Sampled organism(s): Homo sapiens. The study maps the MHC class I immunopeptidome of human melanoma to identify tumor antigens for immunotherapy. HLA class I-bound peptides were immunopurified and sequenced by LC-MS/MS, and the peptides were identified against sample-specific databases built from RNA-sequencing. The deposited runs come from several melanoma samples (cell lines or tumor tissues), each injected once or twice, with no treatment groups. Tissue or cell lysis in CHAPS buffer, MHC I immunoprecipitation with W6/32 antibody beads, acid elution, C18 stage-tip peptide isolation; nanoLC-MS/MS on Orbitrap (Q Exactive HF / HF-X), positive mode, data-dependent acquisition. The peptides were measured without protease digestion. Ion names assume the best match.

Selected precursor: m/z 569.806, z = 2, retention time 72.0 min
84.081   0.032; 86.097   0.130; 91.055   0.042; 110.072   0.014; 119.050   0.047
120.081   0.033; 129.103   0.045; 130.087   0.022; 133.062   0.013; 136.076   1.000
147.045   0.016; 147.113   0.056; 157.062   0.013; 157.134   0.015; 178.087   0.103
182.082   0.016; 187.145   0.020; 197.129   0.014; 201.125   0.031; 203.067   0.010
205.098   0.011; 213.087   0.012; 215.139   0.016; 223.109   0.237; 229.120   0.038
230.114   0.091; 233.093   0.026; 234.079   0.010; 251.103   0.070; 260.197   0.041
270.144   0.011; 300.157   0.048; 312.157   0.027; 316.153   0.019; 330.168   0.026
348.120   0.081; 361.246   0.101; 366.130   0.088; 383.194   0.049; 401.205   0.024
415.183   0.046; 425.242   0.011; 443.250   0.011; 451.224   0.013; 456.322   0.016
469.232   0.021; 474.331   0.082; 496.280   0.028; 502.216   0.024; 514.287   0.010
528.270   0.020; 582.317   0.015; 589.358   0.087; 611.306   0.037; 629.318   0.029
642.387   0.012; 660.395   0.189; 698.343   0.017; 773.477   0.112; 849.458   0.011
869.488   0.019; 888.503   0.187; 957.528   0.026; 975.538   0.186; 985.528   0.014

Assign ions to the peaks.
- 147.113: y1
- 260.197: y2
- 361.246: y3
- 474.331: y4
- 589.358: y5
- 660.395: y6
- 773.477: y7
- 888.503: y8
- 975.538: y9
- 251.103: b2
- 366.130: b3
- 129.103: y1-H2O
- 130.087: y1-NH3
- 456.322: y4-H2O
- 642.387: y6-H2O
- 957.528: y9-H2O
- 233.093: b2-H2O
- 348.120: b3-H2O
- 223.109: a2
- 187.145: internal LT-CO
- 197.129: internal LT-H2O
- 201.125: internal DL-CO
- 203.067: internal SD
- 215.139: internal LT
- 229.120: internal DL
- 300.157: internal DLA
- 312.157: internal DLT-H2O
- 316.153: internal SDL
- 330.168: internal DLT
- 401.205: internal ADLT
- 415.183: internal DLAD
- 443.250: internal DLTL
- 84.081: imm K-NH3
- 86.097: imm L/I
- 136.076: imm Y

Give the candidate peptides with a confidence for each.
1) YSDLADLTLK (prob. 0.99)

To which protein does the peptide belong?
5'-nucleotidase domain-containing protein 3 (NT5DC3, Q86UY8), residues 392 to 401.

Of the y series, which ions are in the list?
y1, y2, y3, y4, y5, y6, y7, y8 and y9.